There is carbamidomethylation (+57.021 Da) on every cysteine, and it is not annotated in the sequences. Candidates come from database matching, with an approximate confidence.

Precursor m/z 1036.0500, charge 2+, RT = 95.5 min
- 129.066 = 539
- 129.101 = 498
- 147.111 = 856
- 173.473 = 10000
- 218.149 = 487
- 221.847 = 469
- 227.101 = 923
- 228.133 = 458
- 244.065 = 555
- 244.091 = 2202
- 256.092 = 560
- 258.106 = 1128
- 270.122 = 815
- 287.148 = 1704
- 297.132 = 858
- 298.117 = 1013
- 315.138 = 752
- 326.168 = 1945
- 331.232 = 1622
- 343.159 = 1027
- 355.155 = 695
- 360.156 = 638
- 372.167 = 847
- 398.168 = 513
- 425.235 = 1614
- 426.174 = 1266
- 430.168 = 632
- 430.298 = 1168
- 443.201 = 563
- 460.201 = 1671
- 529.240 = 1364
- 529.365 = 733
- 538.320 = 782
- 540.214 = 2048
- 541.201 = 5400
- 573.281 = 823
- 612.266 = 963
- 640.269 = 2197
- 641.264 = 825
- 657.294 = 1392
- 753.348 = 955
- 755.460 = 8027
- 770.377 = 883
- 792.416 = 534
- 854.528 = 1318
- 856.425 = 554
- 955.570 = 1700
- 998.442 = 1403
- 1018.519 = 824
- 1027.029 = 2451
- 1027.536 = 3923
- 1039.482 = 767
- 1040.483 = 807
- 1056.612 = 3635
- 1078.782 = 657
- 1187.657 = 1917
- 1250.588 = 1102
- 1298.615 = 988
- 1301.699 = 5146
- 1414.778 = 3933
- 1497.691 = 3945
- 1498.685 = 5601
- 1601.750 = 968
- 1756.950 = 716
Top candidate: QWGADVINMTTVPEVVLAK
Estimated probability: 99%
Molecular formula: C93H151N23O28S; Mass error: +1.7 ppm; Backbone bonds with an ion: 15 of 18; Precursor neutral mass: 2070.085 Da
Peak assignments: 755.46 is y7, 541.20 is b5-NH3, 1301.70 is y12, 1414.78 is y13, 1027.54 is precursor-NH3 2+, 1056.61 is y10, 1027.03 is precursor-H2O 2+, 244.09 is internal GAD, 640.27 is b6-NH3, 540.21 is b5-H2O, 326.17 is internal VPE, 1187.66 is y11, 287.15 is a2, 955.57 is y9, 331.23 is y3, 425.24 is internal VPEV, 998.44 is b9-NH3, 657.29 is b6, 854.53 is y8, 426.17 is b4-NH3, 430.30 is y4, 343.16 is internal GADV, 298.12 is b2-NH3, 1298.62 is b12-H2O, 753.35 is b7-NH3, 227.10 is internal PE, 770.38 is b7, 297.13 is b2-H2O, 147.11 is y1, 372.17 is b3, 538.32 is internal PEVVL, 315.14 is b2, 529.37 is y5, 1756.95 is y17, 430.17 is internal WGAD, 443.20 is b4, 129.07 is internal GA, 129.10 is y1-H2O, 218.15 is y2, 228.13 is internal IN

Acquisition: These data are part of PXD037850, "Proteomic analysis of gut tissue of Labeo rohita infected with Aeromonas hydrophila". Sample origin: Labeo rohita. The sample: material: intestine tissue; treatment: vehicle (PBS injection); time: 48 hours post infection. Enzymatic digestion was performed using trypsin. Fragmentation by HCD; spectra measured on Orbitrap Fusion.